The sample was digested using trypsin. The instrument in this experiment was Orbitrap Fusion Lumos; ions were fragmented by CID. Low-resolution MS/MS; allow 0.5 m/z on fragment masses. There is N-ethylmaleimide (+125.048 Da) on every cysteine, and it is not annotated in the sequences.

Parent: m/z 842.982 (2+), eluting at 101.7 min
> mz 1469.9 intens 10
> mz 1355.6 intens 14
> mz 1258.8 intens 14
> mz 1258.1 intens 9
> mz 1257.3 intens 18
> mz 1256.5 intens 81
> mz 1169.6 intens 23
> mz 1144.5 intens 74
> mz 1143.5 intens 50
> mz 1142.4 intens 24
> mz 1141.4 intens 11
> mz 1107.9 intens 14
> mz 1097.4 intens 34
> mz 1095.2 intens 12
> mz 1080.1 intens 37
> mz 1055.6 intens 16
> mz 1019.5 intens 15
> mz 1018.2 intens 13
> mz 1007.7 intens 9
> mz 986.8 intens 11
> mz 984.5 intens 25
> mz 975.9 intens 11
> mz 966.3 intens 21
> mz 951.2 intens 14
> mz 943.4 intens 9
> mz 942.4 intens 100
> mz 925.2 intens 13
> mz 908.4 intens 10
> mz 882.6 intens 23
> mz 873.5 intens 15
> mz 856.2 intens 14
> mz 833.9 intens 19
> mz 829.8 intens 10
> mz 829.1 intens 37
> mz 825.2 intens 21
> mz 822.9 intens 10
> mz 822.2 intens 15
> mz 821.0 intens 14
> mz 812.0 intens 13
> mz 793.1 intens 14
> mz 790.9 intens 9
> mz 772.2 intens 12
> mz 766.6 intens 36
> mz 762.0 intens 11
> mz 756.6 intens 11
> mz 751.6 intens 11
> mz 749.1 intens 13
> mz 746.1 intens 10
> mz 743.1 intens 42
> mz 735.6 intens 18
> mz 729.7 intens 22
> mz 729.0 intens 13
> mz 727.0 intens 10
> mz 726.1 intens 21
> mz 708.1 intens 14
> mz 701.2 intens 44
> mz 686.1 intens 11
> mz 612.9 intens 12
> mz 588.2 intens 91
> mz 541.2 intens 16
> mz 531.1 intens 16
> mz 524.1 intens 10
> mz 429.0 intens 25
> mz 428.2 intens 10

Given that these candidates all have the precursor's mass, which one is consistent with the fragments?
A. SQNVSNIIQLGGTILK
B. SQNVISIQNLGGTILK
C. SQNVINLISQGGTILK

A = SQNVSNIIQLGGTILK. Matches (b and y ions) = 16 for A, 12 for B and 10 for C.

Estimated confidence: 0.99
Assignments:
531.1 y5
588.2 y6
701.2 y7
942.4 y9
1055.6 y10
1169.6 y11
1256.5 y12
1355.6 y13
429.0 b4
743.1 b7
856.2 b8
1097.4 b10
726.1 b7-NH3
966.3 b9-H2O
833.9 prec-H2O 2+
727.0 b7-NH3 isotope
943.4 y9 isotope